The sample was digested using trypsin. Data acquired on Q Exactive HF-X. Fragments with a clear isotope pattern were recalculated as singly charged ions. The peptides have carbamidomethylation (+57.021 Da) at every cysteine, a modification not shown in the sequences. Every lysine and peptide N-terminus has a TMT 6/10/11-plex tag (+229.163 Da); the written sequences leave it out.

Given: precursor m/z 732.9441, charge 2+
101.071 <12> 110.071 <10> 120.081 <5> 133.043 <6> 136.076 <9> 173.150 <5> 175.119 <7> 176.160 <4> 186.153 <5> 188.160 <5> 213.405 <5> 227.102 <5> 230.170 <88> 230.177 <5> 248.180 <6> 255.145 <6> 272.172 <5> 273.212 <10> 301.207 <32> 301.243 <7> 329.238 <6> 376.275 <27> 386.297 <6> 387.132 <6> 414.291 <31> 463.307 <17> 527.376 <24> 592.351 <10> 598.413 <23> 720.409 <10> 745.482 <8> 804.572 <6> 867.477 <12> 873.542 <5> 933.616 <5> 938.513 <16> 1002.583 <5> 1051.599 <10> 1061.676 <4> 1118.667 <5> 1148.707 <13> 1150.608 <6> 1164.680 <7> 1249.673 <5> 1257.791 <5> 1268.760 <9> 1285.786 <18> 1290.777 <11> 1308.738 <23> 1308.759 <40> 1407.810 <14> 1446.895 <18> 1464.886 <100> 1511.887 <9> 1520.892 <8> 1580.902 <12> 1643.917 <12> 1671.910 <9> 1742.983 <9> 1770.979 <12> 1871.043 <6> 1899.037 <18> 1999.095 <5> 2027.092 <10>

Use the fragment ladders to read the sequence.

The neutral mass is 1463.874 Da for the 2+ precursor at m/z 732.9441.

y series read C-terminus first; origin at water plus a proton (19.018):
y1 376.275: +357.257 = K(+229.16)
y2 463.307: +87.032 = S
y3 592.351: +129.044 = E
y4 720.409: +128.058 = Q
y5 867.477: +147.068 = F
y6 938.513: +71.036 = A
y7 1051.599: +113.086 = L/I
y8 1164.680: +113.081 = L/I
Spacing between the final y ion and MH+: 300.20 = A with the terminal +229.16

b ions: N-terminus first, starting mass one proton (1.007):
b1 301.207: +300.200 = A with the terminal +229.16
b2 414.291: +113.084 = L/I
b3 527.376: +113.085 = L/I
b4 598.413: +71.037 = A
b5 745.482: +147.069 = F
b6 873.542: +128.060 = Q
b7 1002.583: +129.041 = E
Step from the final b ion to the whole peptide (MH+ - H2O): 444.29 = maybe K(+229.16) + S; order not shown

Peptide match ALLAFQESK; calc. mass 1463.875 Da. The mass differences alone cannot distinguish L from I.

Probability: 99%
Fragment annotation: 101.071 [imm Q], 120.081 [imm F], 230.170 [tag ion], 273.212 [a1], 301.207 [b1], 376.275 [y1], 386.297 [a2], 414.291 [b2], 463.307 [y2], 527.376 [b3], 592.351 [y3], 598.413 [b4], 720.409 [y4], 745.482 [b5], 867.477 [y5], 873.542 [b6], 938.513 [y6], 1002.583 [b7], 1051.599 [y7], 1164.680 [y8], 1464.886 [precursor]